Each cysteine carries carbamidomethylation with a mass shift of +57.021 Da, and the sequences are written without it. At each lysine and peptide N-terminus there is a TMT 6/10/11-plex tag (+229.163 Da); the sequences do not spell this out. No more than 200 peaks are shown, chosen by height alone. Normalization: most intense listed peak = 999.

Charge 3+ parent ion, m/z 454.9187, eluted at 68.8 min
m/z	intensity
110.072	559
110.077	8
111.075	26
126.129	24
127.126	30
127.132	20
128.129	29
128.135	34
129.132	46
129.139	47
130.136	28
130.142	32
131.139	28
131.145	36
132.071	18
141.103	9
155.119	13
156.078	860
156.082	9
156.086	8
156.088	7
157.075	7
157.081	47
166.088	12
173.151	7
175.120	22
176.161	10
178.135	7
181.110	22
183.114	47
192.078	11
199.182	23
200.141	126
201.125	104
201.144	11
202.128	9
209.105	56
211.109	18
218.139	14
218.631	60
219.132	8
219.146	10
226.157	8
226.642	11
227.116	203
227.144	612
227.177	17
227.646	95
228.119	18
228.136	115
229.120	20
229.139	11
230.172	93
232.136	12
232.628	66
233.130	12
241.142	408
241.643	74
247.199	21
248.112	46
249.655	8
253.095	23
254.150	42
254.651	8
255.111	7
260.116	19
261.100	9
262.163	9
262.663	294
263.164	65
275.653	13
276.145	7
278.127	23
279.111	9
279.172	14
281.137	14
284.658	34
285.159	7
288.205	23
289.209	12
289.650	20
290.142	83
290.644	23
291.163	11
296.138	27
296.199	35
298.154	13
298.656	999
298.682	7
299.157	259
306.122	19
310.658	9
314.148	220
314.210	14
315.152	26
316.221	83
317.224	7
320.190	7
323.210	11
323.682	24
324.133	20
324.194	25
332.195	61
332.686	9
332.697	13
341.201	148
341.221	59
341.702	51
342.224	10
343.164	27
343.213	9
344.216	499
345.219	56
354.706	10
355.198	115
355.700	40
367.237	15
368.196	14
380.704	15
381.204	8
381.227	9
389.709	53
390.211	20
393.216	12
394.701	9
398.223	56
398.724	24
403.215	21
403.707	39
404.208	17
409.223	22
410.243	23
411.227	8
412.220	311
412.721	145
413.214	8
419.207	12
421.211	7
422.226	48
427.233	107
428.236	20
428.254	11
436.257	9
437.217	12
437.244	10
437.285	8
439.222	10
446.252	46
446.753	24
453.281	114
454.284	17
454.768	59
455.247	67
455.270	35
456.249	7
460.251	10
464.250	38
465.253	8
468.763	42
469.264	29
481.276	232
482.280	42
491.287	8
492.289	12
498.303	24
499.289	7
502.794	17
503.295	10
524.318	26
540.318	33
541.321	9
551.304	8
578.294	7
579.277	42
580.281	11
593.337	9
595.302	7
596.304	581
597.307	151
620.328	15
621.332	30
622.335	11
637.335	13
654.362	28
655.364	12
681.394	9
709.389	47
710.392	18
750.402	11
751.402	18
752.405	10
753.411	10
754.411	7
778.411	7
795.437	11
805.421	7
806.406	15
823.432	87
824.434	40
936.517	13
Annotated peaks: Imm-H (110.07), Imm-H M+1 (111.08), reporter ion (126.13), reporter ion (127.13), reporter ion (127.13), reporter ion (128.13), reporter ion (128.14), reporter ion (129.13), reporter ion (129.14), reporter ion (130.14), reporter ion (130.14), reporter ion (131.14), reporter ion (131.15), y1 (156.08), LS-H2O internal (183.11), LL-CO internal (199.18), IN-CO internal (200.14), LS internal (201.13), IN-CO internal M+1 (201.14), LS internal M+1 (202.13), y2-H2O (209.11), y2 (227.12), LL internal (227.18), IN internal (228.14), DI internal (229.12), IN internal M+1 (229.14), cleaved tag (230.17), b2-H2O++ (232.14), b2-NH3++ (232.63), b2-NH3++ M+1 (233.13), b2++ (241.14), b2++ M+1 (241.64), HD internal (253.10), b3-H2O++ (289.65), b3-NH3++ (290.14), b3-NH3++ M+1 (290.64), y3-H2O (296.14), LLS-H2O internal (296.20), b3++ (298.66), b3++ M+1 (299.16), y3 (314.15), LLS internal (314.21), y3 M+1 (315.15), a1 (316.22), a1 M+1 (317.22), INL internal (341.22), INL internal M+1 (342.22), DIN internal (343.16), b1 (344.22), b1 M+1 (345.22), b4++ (355.20), b4++ M+1 (355.70), b5-H2O++ (403.22), b5-NH3++ (403.71), b5-NH3++ M+1 (404.21), y4-H2O (409.22), b5++ (412.22), b5++ M+1 (412.72), y4 (427.23), y4 M+1 (428.24), NLLS internal (428.25), a2 (453.28), a2 M+1 (454.28), DINL internal (456.25), b6-NH3++ (460.25), b2-NH3 (464.25), b2-NH3 M+1 (465.25), b6++ (468.76), b6++ M+1 (469.26), b2 (481.28), b2 M+1 (482.28), y5 (540.32), y5 M+1 (541.32), b3-H2O (578.29), b3-NH3 (579.28), b3-NH3 M+1 (580.28), b3 (596.30), b3 M+1 (597.31), y6-NH3 (637.34), y6 (654.36), y6 M+1 (655.36), a4 (681.39), b4 (709.39), b4 M+1 (710.39), a5 (795.44), b5-H2O (805.42), b5-NH3 (806.41), b5 (823.43), b5 M+1 (824.43), b6 (936.52)
Candidate: NHDINLLSAH - very high
Modified residues: only the fixed ones
Chemical formula: C56[13C]4H96N17[15N]O18
Protein's organism: Desulfitobacterium hafniense
Neutral mass: 1361.734 Da
Order taken from the database: none

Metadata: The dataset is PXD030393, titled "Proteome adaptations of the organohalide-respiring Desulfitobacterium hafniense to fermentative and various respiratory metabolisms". Sample: Desulfitobacterium hafniense DCB-2. Conditions of this sample: strain: DCB-2; material: cells; extract: OFF-Gel peptide fraction; fraction: 08. Digestion protease: trypsin. These are HCD spectra acquired on Orbitrap Fusion Lumos.